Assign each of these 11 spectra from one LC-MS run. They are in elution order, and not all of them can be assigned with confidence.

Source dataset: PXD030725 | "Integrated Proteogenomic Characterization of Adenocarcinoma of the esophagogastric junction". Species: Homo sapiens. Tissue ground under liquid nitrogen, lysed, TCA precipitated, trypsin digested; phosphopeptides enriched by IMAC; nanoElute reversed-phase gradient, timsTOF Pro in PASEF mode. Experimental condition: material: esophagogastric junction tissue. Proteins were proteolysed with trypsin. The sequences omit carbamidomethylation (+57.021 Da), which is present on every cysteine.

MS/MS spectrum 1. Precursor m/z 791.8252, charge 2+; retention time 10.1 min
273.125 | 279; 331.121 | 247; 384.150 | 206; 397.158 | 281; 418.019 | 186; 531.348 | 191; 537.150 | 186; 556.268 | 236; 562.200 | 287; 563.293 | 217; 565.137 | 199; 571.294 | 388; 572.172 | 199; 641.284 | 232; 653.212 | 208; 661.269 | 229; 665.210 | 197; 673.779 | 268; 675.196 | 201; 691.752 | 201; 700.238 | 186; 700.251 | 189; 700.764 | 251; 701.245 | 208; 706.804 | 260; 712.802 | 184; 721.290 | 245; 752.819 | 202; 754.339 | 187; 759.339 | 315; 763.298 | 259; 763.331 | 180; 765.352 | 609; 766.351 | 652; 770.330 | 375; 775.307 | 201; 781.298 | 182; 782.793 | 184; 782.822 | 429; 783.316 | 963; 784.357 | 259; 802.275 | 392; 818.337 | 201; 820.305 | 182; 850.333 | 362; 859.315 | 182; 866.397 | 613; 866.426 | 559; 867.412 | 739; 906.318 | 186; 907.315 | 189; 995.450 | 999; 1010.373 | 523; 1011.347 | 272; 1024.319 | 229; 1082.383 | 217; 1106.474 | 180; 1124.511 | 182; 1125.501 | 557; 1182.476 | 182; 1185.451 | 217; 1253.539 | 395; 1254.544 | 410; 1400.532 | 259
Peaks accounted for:
y6 721.290
y7 850.333
y8 1010.373
y10 1182.476
p-H2O++ 782.822
p-NH3++ 783.316
Peptide call: ALSETACEDSEENK - fairly confident, 90%
Monoisotopic mass: 1581.6464 Da
Precursor mass error: -6.7 ppm
Explained intensity: 14%
Bonds covered: 4 of 13
Source protein: Volume-regulated anion channel subunit LRRC8D (LRRC8D, Q7L1W4)
Location: 212-225
Order taken from the database: A1-E4, T5-A6, D9-K14

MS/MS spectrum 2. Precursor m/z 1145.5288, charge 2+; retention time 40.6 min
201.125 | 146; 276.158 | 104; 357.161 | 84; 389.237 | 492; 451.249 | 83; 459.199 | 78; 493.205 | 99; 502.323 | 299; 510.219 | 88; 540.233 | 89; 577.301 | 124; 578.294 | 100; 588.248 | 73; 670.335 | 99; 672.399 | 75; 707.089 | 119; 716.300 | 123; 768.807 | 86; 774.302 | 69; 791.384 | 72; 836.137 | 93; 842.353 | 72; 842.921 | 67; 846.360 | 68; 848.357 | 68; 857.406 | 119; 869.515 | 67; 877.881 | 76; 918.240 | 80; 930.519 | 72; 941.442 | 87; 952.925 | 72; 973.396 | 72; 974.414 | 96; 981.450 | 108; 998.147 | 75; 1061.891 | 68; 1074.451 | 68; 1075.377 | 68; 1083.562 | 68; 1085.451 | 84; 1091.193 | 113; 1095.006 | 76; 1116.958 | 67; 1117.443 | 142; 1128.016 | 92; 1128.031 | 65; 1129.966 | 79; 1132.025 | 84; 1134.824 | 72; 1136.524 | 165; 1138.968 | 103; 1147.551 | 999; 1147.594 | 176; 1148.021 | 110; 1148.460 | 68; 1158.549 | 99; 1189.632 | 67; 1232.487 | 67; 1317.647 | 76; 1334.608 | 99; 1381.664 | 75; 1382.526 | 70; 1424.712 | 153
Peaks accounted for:
y2 276.158
y3 389.237
y4 502.323
y12 1317.647
b2 201.125
b4 459.199
b5 588.248
b6 716.300
b8 973.396
y8-H2O 869.515
y15-H2O++ 842.921
p-H2O++ 1136.524
Peptide call: SIEEEQEQEEDGGSQLILEK - fairly confident, 90%
Monoisotopic mass: 2289.0496 Da
Precursor mass error: -2.9 ppm
Explained intensity: 24%
Bonds covered: 8 of 19
Source protein: Matrix-remodeling-associated protein 5 (MXRA5, Q9NR99)
Location: 291-310
Order taken from the database: S1-I2, E7-Q8, E9-L16, E19-K20

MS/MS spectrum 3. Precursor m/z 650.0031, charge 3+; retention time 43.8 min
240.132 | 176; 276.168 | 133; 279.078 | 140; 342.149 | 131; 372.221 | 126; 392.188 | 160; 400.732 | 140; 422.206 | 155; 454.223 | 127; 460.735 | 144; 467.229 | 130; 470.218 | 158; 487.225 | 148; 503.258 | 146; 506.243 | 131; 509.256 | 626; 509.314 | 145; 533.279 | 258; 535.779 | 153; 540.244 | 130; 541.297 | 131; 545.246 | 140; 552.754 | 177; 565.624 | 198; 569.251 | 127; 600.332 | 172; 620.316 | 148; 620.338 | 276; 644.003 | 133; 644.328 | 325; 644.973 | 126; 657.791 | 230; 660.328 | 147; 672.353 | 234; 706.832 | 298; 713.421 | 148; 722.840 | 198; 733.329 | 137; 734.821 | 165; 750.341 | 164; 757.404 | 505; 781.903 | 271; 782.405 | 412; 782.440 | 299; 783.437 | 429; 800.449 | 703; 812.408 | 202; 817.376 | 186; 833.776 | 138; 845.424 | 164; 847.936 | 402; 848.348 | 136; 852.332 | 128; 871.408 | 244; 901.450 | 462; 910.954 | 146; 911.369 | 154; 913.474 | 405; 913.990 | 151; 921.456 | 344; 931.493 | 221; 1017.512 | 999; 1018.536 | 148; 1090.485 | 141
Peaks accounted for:
y5 620.338
y6 757.404
y7++ 460.735
y8 1017.512
y8++ 509.256
y13++ 781.903
b5 600.332
b6 713.421
b7 800.449
b7++ 400.732
b8 931.493
b15++ 901.450
y4-H2O 503.258
b2-H2O 240.132
b4-NH3 470.218
b7-H2O 782.440
b7-NH3 783.437
b8-H2O 913.474
p-H2O+++ 644.003
p-NH3+++ 644.328
y13++ isotope 782.405
Peptide call: KEQTLISMPYHVCTLK - confident, 99%
Monoisotopic mass: 1946.9958 Da
Precursor mass error: -4.3 ppm
Explained intensity: 49%
Bonds covered: 9 of 15
Source protein: Translocation protein SEC63 homolog (SEC63, Q9UGP8)
Location: 659-674
Order taken from the database: K1-Q3, T4-L5, V12-L15

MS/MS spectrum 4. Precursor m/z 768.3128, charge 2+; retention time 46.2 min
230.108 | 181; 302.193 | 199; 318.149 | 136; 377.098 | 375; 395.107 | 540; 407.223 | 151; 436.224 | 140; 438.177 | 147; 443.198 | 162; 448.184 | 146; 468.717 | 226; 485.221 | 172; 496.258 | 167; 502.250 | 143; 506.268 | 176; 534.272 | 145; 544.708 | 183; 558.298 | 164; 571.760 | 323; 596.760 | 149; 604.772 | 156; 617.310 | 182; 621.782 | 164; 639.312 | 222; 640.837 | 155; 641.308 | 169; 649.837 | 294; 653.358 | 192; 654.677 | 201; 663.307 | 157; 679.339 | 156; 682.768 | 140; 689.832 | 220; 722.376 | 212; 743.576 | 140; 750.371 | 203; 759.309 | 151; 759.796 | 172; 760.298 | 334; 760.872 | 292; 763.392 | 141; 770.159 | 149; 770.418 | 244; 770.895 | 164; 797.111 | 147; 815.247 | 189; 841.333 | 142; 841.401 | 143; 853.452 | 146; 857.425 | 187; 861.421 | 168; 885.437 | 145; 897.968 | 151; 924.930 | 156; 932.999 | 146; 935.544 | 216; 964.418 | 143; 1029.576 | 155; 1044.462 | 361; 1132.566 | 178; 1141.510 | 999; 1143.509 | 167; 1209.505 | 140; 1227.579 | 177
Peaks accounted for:
y9 1141.510
b3 395.107
b3-H2O 377.098
p-H2O++ 759.309
p-NH3++ 759.796
Peptide call: CSM(ox)CKYASVEER - tentative, 60%

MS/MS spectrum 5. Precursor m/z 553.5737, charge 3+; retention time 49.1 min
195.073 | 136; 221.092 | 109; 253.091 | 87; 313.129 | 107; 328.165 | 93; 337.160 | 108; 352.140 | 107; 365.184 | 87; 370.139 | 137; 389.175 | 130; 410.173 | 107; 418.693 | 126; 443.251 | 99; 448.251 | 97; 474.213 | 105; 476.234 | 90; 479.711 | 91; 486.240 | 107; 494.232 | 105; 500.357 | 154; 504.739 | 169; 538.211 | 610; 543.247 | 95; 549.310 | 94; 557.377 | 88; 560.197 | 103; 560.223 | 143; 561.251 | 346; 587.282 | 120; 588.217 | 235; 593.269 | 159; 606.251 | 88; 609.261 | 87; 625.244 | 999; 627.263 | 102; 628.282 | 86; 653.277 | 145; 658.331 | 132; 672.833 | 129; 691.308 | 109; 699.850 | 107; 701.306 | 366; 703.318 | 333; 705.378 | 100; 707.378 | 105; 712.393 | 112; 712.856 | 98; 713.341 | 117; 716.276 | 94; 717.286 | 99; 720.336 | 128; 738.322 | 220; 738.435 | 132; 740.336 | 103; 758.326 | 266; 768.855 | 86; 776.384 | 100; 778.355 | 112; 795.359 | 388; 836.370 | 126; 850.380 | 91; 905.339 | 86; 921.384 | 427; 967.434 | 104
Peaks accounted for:
y4 538.211
y5 625.244
y5++ 313.129
y6 738.322
y7 795.359
y8++ 479.711
b5 588.217
b6 701.306
b8 921.384
b10++ 561.251
y4-CH4SO 474.213
y6-H2O 720.336
y7-H2O++ 389.175
a5 560.223
Peptide call: GMDHFLYGLSDEM(ox)K - fairly confident, 90%
Monoisotopic mass: 1657.7116 Da
Precursor mass error: -7.4 ppm
Explained intensity: 42%
Bonds covered: 6 of 13
Source protein: Presequence protease, mitochondrial (PITRM1, Q5JRX3)
Location: 973-986
Order taken from the database: G1-F5, D11-K14

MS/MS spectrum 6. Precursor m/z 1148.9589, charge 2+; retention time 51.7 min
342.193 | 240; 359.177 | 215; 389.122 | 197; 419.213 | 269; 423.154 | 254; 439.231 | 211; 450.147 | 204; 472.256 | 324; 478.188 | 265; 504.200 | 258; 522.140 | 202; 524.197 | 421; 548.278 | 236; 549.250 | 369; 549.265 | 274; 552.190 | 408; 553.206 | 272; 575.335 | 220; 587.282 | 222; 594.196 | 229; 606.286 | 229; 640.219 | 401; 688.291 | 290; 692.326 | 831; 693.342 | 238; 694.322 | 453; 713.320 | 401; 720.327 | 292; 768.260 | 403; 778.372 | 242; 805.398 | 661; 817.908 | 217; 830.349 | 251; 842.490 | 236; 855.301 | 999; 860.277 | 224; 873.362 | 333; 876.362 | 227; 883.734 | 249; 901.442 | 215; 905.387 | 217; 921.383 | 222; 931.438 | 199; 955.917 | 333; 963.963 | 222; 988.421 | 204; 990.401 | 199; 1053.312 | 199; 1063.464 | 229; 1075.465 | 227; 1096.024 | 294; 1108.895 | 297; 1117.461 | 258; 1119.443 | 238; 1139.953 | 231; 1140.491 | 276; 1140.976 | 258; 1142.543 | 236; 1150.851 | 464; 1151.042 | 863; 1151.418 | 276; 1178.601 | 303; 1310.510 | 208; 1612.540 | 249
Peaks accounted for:
y5 549.250
y8 988.421
y9 1117.461
y15++ 873.362
b4 389.122
b5 552.190
b7 768.260
b8 855.301
a5 524.197
p-H2O++ 1139.953
Peptide call: DSEGYSESPDLEFEYADTDK - fairly confident, 90%
Monoisotopic mass: 2295.9179 Da
Precursor mass error: -6.4 ppm
Explained intensity: 20%
Bonds covered: 7 of 19
Source protein: Striatin-interacting protein 1 (STRIP1, Q5VSL9)
Location: 58-77
Order taken from the database: D1-G4, S6-E7, P9-L11, F13-Y15, A16-K20
Likely co-fragmented peptide: NMLIDCENQCVIISGESGAGK [z=2] - b4 472.256, b5 587.282, y9 805.398, b8 990.401

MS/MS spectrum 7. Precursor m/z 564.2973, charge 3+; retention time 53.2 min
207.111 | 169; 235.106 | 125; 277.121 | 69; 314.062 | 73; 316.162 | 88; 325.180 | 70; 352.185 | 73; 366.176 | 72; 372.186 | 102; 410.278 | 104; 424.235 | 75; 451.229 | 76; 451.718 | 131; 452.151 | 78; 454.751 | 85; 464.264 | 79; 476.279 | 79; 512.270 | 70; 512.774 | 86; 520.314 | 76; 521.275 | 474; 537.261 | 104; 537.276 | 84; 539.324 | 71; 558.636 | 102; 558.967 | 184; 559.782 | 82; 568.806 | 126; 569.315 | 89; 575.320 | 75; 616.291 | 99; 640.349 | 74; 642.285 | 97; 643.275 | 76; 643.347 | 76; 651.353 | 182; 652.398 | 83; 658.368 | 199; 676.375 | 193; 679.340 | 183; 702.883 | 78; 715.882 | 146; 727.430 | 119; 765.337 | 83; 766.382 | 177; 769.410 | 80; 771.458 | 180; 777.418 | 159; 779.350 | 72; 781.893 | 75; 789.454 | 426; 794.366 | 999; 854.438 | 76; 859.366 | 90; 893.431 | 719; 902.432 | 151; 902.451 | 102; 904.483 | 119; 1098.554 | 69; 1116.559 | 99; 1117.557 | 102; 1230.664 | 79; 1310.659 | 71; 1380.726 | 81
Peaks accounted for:
y4 537.261
y7 902.432
y7++ 451.718
y9 1116.559
y13++ 777.418
b5 575.320
b6 676.375
b7 789.454
b9++ 521.275
b11++ 651.353
b12++ 715.882
y3-H2O 372.186
y9-H2O 1098.554
b6-H2O 658.368
b7-H2O 771.458
b8-H2O++ 454.751
b9-H2O++ 512.270
b10-H2O++ 568.806
b10-NH3++ 569.315
internal LHD 366.176
internal PNIITL 652.398
b9-H2O++ isotope 512.774
y9 isotope 1117.557
Peptide call: HPNIITLHDIFENK - confident, 99%
Monoisotopic mass: 1689.8839 Da
Precursor mass error: -8.1 ppm
Explained intensity: 39%
Bonds covered: 8 of 13
Source protein: Death-associated protein kinase 3 (DAPK3, O43293)
Location: 73-86
Order taken from the database: P2-I5, H8-D9, N13-K14

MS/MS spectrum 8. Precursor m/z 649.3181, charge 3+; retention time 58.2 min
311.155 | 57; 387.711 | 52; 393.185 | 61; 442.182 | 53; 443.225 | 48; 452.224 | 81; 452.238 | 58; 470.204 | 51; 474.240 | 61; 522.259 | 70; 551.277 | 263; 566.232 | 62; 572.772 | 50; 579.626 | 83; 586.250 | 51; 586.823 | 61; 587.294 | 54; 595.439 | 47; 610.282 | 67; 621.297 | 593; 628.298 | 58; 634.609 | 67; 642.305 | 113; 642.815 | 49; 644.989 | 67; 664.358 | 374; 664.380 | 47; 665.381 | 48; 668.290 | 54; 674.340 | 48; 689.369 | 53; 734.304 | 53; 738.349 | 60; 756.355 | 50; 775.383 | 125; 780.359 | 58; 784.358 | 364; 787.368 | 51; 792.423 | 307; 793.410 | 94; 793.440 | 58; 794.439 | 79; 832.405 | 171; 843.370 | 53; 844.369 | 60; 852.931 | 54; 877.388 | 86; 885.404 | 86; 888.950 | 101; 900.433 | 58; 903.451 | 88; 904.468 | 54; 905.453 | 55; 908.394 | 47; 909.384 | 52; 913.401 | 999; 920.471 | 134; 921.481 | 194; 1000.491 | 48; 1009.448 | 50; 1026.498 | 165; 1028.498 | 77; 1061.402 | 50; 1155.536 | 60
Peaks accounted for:
y4 551.277
y5 664.358
y6 792.423
y7 920.471
b5 621.297
b5++ 311.155
b6 784.358
b7 913.401
b8 1026.498
b14++ 900.433
y6-H2O++ 387.711
y7-NH3 903.451
y7-NH3++ 452.238
b4-H2O 474.240
b8-NH3 1009.448
a7 885.404
Peptide call: RFSTEYELQQLEQFK - confident, 99%
Monoisotopic mass: 1944.9581 Da
Precursor mass error: -13.2 ppm
Explained intensity: 53%
Bonds covered: 8 of 14
Source protein: Aminopeptidase N (ANPEP, P15144)
Location: 908-922
Order taken from the database: R1-E5, E12-F14

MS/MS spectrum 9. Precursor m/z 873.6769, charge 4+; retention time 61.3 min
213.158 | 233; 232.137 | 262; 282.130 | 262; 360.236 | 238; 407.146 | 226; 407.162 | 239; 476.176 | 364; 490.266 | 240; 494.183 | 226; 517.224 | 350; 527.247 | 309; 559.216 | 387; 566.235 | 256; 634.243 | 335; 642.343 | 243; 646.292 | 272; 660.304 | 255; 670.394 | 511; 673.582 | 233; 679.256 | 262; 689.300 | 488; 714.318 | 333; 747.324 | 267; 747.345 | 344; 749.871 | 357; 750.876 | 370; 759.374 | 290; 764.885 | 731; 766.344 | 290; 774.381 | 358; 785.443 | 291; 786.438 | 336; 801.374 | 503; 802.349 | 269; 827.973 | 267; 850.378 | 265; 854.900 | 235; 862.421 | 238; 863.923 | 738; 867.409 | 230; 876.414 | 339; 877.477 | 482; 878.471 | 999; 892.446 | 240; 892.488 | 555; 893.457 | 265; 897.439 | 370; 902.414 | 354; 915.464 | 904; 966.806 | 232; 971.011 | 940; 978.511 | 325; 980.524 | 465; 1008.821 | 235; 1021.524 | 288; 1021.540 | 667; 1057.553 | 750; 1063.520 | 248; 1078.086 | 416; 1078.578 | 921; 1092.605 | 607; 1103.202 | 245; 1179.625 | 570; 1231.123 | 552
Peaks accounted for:
y17++ 971.011
y18++ 1021.540
y19++ 1078.086
y24+++ 897.439
b6 689.300
y8-H2O 980.524
Peptide call: VSLNDCLACSGCITSAETVLITQQSHEELKK - tentative, 60%

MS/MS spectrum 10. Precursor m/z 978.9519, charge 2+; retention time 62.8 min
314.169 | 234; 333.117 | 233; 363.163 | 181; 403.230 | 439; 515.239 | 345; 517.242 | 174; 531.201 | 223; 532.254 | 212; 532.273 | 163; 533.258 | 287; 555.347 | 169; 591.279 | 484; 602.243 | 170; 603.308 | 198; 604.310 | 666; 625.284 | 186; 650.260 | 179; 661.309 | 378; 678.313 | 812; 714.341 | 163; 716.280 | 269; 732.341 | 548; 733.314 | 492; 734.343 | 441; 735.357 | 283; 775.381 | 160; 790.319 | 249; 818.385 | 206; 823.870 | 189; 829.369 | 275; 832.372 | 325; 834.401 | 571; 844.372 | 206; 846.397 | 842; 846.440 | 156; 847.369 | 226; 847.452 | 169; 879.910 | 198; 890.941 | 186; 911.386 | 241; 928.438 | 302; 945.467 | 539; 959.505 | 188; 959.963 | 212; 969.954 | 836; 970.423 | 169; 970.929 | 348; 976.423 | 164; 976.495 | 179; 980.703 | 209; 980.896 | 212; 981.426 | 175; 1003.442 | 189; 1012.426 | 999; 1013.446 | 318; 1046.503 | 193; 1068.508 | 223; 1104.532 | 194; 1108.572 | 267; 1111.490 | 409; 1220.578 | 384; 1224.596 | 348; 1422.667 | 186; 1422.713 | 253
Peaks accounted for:
y5 591.279
y6 678.313
y8 834.401
y10 1068.508
b3 314.169
b9 976.423
p-H2O++ 969.954
p-NH3++ 970.423
p-NH3++ isotope 970.929
Peptide call: AEILCMGNSFGVSPTMDK - fairly confident, 90%
Monoisotopic mass: 1955.8791 Da
Precursor mass error: +5.2 ppm
Explained intensity: 20%
Bonds covered: 6 of 17
Source protein: Rap guanine nucleotide exchange factor 2 (RAPGEF2, Q9Y4G8)
Location: 190-207
Order taken from the database: A1-I3, L4-N8, G11-V12, P14-K18

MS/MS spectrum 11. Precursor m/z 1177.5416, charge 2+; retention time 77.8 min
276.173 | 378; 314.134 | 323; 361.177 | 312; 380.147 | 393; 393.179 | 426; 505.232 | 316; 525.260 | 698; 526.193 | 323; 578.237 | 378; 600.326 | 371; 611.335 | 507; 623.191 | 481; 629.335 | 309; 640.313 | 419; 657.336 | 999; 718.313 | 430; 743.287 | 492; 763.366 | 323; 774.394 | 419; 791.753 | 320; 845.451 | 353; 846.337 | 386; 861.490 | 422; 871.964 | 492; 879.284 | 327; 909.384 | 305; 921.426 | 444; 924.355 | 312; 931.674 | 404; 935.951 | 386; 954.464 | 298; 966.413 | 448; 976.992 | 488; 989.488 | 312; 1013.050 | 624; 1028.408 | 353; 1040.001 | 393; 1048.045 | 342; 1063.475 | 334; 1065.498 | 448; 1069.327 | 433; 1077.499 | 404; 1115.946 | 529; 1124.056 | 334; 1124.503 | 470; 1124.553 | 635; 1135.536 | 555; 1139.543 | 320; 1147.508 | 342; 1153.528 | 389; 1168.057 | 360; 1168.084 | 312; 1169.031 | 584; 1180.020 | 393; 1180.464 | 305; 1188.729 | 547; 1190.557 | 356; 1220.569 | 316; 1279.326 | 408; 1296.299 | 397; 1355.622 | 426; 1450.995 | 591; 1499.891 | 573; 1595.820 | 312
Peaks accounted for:
y4 611.335
y13 1595.820
b3 380.147
p-NH3++ 1169.031
Peptide call: DTYYDTPELSLMQADHWLR - tentative, 60% or MAMSSGGSGGGVPEQEDSVLFRR - doubtful, 5%
More than one sequence is compatible with the scan.